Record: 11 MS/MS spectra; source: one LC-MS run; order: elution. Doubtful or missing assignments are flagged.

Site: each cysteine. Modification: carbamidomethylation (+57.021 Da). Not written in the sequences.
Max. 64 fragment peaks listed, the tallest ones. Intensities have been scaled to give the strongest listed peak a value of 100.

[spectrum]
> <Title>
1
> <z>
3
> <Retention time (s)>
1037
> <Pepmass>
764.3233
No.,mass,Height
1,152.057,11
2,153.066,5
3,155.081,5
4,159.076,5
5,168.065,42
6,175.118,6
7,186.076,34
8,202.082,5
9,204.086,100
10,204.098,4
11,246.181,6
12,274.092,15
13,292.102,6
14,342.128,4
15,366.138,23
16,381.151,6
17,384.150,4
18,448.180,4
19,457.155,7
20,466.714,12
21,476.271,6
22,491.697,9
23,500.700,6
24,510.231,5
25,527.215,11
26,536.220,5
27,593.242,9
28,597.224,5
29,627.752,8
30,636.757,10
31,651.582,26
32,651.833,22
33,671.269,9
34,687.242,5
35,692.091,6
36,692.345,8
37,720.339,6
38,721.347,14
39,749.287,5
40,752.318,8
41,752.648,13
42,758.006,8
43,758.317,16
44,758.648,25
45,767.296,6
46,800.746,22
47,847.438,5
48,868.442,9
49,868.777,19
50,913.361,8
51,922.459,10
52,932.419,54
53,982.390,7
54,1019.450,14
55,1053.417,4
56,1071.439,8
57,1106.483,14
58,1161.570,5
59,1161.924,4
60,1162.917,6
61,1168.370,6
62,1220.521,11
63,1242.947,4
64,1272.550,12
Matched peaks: 246.181 y2 +VK, 476.271 y4 +TE, 720.339 y6 +ED, 932.419 y8 +PD, 466.714 y8 2+, 1019.450 y9 +S, 510.231 y9 2+, 1106.483 y10 +S, 1220.521 y11 +N, 381.151 b3 +DQH, 597.224 b5 +TD, 913.361 b8 +STQ, 500.700 b9 2+ +S, 1071.439 b10 +A, 536.220 b10 2+, 593.242 b11 2+ +N, 636.757 b12 2+ +S, 767.296 b7-H2O, 384.150 b7-H2O 2+, 448.180 b8-H2O 2+, 982.390 b9-H2O, 491.697 b9-H2O 2+, 1053.417 b10-H2O, 527.215 b10-H2O 2+, 627.752 b12-H2O 2+, 671.269 b13-H2O 2+, 758.317 parent-H2O 3+, 758.648 parent-NH3 3+, 342.128 internal-PDE, 457.155 internal-PDED, 687.242 internal-PDEDTE
Suggested sequence: DQHTDSTQSANSSPDEDTEVK
P(correct): 0.99

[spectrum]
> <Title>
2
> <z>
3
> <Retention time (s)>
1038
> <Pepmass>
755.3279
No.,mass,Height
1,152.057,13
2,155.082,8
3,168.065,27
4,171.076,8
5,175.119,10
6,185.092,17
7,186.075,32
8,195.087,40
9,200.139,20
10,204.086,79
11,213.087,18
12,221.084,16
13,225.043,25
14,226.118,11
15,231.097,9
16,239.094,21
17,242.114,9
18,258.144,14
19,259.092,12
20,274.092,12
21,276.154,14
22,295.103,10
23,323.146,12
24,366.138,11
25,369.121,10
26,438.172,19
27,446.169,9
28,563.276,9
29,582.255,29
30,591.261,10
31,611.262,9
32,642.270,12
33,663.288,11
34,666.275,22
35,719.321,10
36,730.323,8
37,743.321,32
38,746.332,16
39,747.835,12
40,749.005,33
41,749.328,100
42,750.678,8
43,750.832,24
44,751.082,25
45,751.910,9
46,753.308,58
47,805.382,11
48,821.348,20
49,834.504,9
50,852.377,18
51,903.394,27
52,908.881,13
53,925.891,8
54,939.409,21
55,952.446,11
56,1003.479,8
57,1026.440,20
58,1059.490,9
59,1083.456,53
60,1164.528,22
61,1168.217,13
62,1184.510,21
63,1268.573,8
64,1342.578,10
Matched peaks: 276.154 y2 +EK, 666.275 y5 +CTE, 753.308 y6 +S, 852.377 y7 +V, 939.409 y8 +S, 1026.440 y9 +S, 1083.456 y10 +G, 1184.510 y11 +T, 1342.578 y13 +GT, 195.087 b2 +GH, 323.146 b3 +Q, 438.172 b4 +D, 821.348 b8, 591.261 b12 2+, 663.288 b14 2+ +GS, 258.144 y2-H2O, 582.255 b12-H2O 2+, 611.262 b13-NH3 2+, 749.328 parent-H2O 3+, 185.092 internal-PS, 213.087 internal-DP, 231.097 internal-TE, 259.092 internal-EE
Suggested sequence: GHQDPSQATGTTGSSVSCTEEK
P(correct): 0.99

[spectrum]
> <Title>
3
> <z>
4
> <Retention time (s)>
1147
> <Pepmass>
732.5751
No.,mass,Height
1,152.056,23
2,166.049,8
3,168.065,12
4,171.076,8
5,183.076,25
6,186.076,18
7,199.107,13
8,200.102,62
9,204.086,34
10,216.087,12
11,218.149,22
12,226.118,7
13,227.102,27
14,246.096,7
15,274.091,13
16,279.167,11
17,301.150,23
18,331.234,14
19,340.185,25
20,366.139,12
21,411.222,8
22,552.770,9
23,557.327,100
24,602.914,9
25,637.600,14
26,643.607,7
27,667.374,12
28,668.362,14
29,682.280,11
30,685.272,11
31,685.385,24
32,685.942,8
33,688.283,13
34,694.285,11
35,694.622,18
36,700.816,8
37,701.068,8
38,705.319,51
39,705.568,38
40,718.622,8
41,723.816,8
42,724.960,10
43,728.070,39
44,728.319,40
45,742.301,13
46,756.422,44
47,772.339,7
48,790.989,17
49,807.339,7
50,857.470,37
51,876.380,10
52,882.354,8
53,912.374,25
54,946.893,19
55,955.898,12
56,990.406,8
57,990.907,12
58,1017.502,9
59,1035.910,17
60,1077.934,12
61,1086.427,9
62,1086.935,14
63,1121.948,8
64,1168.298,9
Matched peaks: 218.149 y2 +AK, 331.234 y3 +L, 557.327 y5 +PE, 279.167 y5 2+, 685.385 y6 +Q, 756.422 y7 +A, 857.470 y8 +T, 1017.502 y9 +C, 552.770 y10 2+ +S, 876.380 y23 3+, 200.102 b2 +AQ, 301.150 b3 +T, 912.374 b16 2+, 955.898 b17 2+ +S, 637.600 b17 3+, 1035.910 b18 2+ +C, 1086.427 b19 2+ +T, 1121.948 b20 2+ +A, 790.989 b21 3+ +Q, 667.374 y6-H2O, 668.362 y6-NH3, 183.076 b2-NH3, 723.816 b13-H2O 2+, 946.893 b17-H2O 2+, 728.070 parent-H2O 4+, 728.319 parent-NH3 4+, 199.107 internal-TP, 226.118 internal-QP, 227.102 internal-PE, 340.185 internal-PEL, 411.222 internal-PELA, 1086.935 b19 2+ 13C
Suggested sequence: AQTPENKPGHM[Oxidation]EQDEDSCTAQPELAK
P(correct): 0.90

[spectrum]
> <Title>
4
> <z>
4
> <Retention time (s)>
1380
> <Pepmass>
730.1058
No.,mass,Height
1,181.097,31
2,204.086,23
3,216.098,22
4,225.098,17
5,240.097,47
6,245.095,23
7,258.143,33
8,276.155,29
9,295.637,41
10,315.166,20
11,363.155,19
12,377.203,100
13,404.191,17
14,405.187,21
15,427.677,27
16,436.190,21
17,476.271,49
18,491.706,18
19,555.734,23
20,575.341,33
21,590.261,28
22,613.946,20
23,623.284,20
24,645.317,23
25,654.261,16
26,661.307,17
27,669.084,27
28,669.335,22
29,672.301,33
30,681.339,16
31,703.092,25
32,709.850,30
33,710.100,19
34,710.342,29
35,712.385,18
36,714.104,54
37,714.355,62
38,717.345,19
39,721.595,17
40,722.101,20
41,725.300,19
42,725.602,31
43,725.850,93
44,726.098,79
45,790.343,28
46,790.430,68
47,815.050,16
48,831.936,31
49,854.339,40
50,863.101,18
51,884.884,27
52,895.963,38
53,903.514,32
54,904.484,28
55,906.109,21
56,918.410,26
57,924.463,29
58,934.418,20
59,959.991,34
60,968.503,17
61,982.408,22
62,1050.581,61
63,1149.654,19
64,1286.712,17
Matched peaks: 276.155 y2 +EK, 377.203 y3 +T, 476.271 y4 +V, 575.341 y5 +V, 790.430 y7 +SQ, 903.514 y8 +I, 1050.581 y9 +F, 1149.654 y10 +V, 1286.712 y11 +H, 712.385 y12 2+ +H, 904.484 y15 2+ +QQQ, 968.503 y16 2+ +Q, 669.084 y23 4+, 245.095 b2 +M[Oxidation]P, 654.261 b6, 725.300 b7 +A, 363.155 b7 2+, 854.339 b8 +E, 427.677 b8 2+, 982.408 b9 +Q, 491.706 b9 2+, 555.734 b10 2+ +Q, 884.884 b15 2+, 590.261 b15 3+, 934.418 b16 2+ +V, 623.284 b16 3+, 672.301 b17 3+ +F, 258.143 y2-H2O, 831.936 y14-NH3 2+, 895.963 y15-NH3 2+, 959.991 y16-NH3 2+, 181.097 b2-CH4SO, 405.187 b4-CH4SO, 661.307 b7-CH4SO, 790.343 b8-CH4SO, 918.410 b9-CH4SO, 714.104 parent-CH4SO 4+, 725.602 parent-H2O 4+, 725.850 parent-NH3 4+, 216.098 internal-SQ, 225.098 internal-SH, 315.166 internal-SQV, 669.335 y23 4+ 13C, 714.355 parent-CH4SO 4+ 13C, 726.098 parent-NH3 4+ 13C
Suggested sequence: M[Oxidation]PSHQGAEQQQQQHHVFISQVVTEK
P(correct): 0.99

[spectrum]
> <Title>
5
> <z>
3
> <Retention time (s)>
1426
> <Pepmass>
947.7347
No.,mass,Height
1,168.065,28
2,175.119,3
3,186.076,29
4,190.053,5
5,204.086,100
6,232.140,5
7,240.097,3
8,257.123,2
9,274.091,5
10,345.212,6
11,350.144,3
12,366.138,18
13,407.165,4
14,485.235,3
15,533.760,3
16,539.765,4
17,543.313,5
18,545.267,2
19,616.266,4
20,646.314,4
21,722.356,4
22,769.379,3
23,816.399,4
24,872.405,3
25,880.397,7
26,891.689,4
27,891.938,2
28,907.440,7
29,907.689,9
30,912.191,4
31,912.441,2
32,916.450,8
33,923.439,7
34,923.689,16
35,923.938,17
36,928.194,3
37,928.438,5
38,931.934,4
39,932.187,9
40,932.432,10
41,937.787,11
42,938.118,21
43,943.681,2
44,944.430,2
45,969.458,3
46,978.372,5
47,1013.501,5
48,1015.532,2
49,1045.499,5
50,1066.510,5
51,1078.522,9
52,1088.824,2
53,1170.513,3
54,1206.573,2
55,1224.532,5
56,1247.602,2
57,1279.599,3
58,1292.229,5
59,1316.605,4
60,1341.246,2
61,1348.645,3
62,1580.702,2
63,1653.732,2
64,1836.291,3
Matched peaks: 345.212 y3 +PTK, 543.313 y5 +PT, 1078.522 y9, 539.765 y9 2+, 1206.573 y10 +Q
Suggested sequence: GSGTEEANEDMEEQQQPM[Oxidation]YQPTPTK
P(correct): 0.60

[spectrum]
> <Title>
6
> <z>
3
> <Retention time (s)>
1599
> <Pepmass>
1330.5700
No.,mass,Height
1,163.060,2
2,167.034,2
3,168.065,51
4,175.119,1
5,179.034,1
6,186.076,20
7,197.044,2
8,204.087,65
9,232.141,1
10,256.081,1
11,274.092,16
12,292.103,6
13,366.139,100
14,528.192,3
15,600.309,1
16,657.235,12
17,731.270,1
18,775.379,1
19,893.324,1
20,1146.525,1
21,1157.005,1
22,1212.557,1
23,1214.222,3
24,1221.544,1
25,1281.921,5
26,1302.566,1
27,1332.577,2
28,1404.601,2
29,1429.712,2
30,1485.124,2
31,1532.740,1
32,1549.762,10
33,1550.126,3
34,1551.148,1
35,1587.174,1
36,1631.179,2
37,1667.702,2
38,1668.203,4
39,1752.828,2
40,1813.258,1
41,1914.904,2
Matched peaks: none
Suggested sequence: unidentified

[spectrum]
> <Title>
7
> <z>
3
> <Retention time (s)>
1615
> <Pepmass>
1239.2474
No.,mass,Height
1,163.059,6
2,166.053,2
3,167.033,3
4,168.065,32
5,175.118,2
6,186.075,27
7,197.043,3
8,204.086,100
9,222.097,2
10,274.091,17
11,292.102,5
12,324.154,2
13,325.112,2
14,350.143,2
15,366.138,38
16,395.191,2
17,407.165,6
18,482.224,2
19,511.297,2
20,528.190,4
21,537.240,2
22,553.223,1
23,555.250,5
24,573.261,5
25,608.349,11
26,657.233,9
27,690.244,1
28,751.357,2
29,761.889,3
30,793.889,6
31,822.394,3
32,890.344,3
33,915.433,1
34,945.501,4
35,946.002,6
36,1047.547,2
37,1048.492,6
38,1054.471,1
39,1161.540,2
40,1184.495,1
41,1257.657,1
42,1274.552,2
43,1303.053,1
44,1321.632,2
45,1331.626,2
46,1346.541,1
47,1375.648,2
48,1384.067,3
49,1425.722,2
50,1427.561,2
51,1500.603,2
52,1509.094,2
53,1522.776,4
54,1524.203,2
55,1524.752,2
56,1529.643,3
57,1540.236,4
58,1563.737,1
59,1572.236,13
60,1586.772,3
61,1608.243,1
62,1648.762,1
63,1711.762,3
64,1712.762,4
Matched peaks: 175.118 y1 +R, 511.297 y5, 608.349 y6 +P, 1321.632 y13, 1586.772 y16 +PPA, 793.889 y16 2+, 1048.492 y21 2+, 1161.540 y23 2+ +PE, 1331.626 y27 2+, 1572.236 y32 2+, 573.261 b7, 1054.471 b12, 1375.648 y14-NH3, 1425.722 y15-CH4SO, 1522.776 y16-CH4SO, 761.889 y16-CH4SO 2+, 1540.236 y32-CH4SO 2+, 555.250 b7-H2O
Suggested sequence: AGQGTSAPPEASPTAAPESSTSFPPAPTSGM[Oxidation]SHPPPAAR
P(correct): 0.60

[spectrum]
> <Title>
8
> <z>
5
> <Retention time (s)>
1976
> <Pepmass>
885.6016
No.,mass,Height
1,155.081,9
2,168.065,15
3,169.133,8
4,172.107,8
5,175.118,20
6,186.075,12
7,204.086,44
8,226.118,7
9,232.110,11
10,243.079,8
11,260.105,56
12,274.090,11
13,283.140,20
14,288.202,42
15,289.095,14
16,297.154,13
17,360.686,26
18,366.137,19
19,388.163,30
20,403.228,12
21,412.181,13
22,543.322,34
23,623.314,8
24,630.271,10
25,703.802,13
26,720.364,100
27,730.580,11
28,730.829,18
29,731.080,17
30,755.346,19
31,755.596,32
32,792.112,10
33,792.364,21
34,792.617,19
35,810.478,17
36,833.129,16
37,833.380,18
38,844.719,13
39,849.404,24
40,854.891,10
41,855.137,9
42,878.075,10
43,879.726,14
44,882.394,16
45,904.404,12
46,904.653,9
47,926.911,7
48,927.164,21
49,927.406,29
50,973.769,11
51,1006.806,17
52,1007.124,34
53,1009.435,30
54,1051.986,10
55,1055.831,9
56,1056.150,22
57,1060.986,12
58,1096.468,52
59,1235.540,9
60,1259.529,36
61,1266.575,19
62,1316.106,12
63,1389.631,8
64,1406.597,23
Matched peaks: 175.118 y1 +R, 288.202 y2 +L, 403.228 y3 +D, 623.314 y5 +GY, 720.364 y6 +P, 360.686 y6 2+, 849.404 y7 +E, 1009.435 y8 +C, 1096.468 y9 +S, 1259.529 y10 +Y, 630.271 y10 2+, 1406.597 y11 +F, 703.802 y11 2+, 260.105 b2 +VC, 388.163 b3 +Q, 973.769 b26 3+, 1235.540 b32 3+, 232.110 a2, 155.081 internal-PG, 226.118 internal-QP, 283.140 internal-PGQ, 289.095 internal-CQ, 412.181 internal-PGQE
Suggested sequence: VCQPPPEILHGEHTPSHQDNFSPGQEVFYSCEPGYDLR
P(correct): 0.90

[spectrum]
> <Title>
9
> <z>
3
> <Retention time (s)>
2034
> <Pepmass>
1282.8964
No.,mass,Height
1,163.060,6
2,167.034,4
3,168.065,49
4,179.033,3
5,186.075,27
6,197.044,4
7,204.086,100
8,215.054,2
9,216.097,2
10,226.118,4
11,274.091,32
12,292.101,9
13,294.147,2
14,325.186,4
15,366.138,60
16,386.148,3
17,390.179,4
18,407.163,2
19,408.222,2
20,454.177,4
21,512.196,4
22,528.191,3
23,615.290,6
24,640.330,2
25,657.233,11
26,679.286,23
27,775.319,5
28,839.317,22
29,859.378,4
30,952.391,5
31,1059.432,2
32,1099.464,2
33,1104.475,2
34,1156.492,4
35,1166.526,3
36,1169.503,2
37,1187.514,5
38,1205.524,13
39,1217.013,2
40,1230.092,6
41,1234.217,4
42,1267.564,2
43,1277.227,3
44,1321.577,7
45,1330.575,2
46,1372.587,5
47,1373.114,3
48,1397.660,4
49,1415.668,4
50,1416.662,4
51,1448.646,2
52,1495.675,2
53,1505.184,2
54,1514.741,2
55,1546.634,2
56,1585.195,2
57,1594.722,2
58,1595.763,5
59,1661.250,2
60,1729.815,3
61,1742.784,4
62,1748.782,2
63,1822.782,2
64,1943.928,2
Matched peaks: 294.147 y2 +M[Oxidation]K, 454.177 y3 +C, 679.286 y5 +PQ, 839.317 y6 +C, 952.391 y7 +I, 1099.464 y8 +F, 1156.492 y9 +G, 1546.634 y13, 1059.432 y18 2+, 1321.577 y23 2+, 859.378 b9, 1104.475 b12 +SSA, 1205.524 b13 +T, 1415.668 b15 +PI, 1729.815 b18 +NTV, 1943.928 b20 +DV, 390.179 y3-CH4SO, 615.290 y5-CH4SO, 775.319 y6-CH4SO, 226.118 b3-H2O, 1187.514 b13-H2O, 1397.660 b15-H2O, 1277.227 parent-NH3 3+, 325.186 internal-PIN, 386.148 internal-CPQ, 640.330 internal-PINTVD, 1416.662 b15 13C
Suggested sequence: VGSQGSDLDSSATPINTVDVNNESSSEGFICPQCM[Oxidation]K
P(correct): 0.90

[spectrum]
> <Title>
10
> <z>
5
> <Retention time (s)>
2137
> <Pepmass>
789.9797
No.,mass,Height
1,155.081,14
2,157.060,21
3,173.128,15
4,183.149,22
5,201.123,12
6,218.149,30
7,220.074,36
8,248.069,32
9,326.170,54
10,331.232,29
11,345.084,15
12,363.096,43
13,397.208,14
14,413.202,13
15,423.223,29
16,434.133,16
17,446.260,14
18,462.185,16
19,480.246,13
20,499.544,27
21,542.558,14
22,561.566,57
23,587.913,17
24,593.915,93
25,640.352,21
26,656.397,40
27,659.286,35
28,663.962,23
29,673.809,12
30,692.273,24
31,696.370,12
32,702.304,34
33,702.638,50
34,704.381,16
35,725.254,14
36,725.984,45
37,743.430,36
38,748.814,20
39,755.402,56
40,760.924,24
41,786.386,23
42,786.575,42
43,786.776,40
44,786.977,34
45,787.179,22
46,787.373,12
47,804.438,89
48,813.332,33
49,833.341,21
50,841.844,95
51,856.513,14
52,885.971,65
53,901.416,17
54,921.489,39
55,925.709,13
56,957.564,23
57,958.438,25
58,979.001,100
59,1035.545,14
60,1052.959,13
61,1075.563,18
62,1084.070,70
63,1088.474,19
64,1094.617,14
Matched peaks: 218.149 y2 +AK, 331.232 y3 +L, 446.260 y4 +D, 656.397 y6 +PL, 743.430 y7 +S, 856.513 y8 +I, 957.564 y9 +T, 1094.617 y10 +H, 640.352 y12 2+ +GQ, 704.381 y13 2+ +Q, 760.924 y14 2+ +I, 804.438 y15 2+ +S, 885.971 y16 2+ +Y, 921.489 y17 2+ +A, 979.001 y18 2+ +D, 1035.545 y19 2+ +L, 1084.070 y20 2+ +P, 755.402 y21 3+ +P, 248.069 b2 +CS, 363.096 b3 +D, 434.133 b4 +A, 725.254 b7 +AGY, 692.273 b13 2+, 748.814 b14 2+ +L, 499.544 b14 3+, 813.332 b15 2+ +E, 542.558 b15 3+, 841.844 b16 2+ +G, 561.566 b16 3+, 593.915 b17 3+ +P, 663.962 b19 3+ +PL, 1052.959 b20 2+ +D, 702.304 b20 3+, 1088.474 b21 2+ +A, 725.984 b21 3+, 201.123 y2-NH3, 1075.563 y20-NH3 2+, 345.084 b3-H2O, 220.074 a2, 786.575 parent-NH3 5+, 155.081 internal-GP, 326.170 internal-PLD, 397.208 internal-LEGP, 413.202 internal-SPLD, 423.223 internal-PPLD, 659.286 internal-PHATHD, 702.638 b20 3+ 13C, 786.776 parent-NH3 5+ 13C, 786.977 parent-NH3 5+ 13C2, 787.179 parent-NH3 5+ 13C3
Suggested sequence: CSDAAGYPHATHDLEGPPLDAYSIQGQHTISPLDLAK
P(correct): 0.99

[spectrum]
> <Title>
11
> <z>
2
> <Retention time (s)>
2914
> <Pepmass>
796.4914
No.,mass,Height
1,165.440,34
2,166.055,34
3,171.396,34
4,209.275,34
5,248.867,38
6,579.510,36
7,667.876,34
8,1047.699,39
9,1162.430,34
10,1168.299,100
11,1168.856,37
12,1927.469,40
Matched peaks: 1047.699 b9
Suggested sequence: LLPGQLRRLQELR
P(correct): 0.40

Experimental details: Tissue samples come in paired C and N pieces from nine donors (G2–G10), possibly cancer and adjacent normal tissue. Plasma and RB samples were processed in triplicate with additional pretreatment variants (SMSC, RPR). The peptides come from proteins digested with trypsin. Fragmentation mode: HCD.